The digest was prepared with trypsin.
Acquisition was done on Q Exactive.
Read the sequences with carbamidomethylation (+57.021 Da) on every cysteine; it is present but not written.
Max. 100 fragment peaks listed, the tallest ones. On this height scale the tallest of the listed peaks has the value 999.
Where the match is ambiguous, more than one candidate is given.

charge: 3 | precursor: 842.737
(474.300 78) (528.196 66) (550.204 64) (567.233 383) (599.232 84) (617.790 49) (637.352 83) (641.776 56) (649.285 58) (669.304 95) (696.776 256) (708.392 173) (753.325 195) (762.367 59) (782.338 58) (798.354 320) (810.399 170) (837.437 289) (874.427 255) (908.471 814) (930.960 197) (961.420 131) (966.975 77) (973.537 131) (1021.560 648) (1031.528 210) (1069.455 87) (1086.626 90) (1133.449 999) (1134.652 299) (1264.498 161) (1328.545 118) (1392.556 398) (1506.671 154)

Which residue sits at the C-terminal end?
Lysine (K)

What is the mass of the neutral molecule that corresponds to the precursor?
2525.189 Da, which is the difference m/z − 1.00728 multiplied by 3.

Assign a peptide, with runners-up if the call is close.
M(ox)VHN(deam)GIEYGDMQLIAEAYDVLK
How sure: fairly confident

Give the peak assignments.
y4 474.300, y5 637.352, y6 708.392, y7 837.437, y8 908.471, y9 1021.560, y10 1134.652, b6 669.304, b7 798.354, b8 961.420, b10 1133.449, b10^2 567.233, b11 1264.498, b12 1392.556, b12^2 696.776, b13^2 753.325, b10-CH4SO 1069.455

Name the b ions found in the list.
b6, b7, b8, b10, b11, b12 and b13.

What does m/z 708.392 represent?
What appears at m/z 708.392 is y6, namely the last 6 residues (AYDVLK), charge 1+.

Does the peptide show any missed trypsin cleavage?
No, none.

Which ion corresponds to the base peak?
The ion b10 gives the peak at m/z 1133.449; it corresponds to the first 10 residues (MVHNGIEYGD), charge 1+.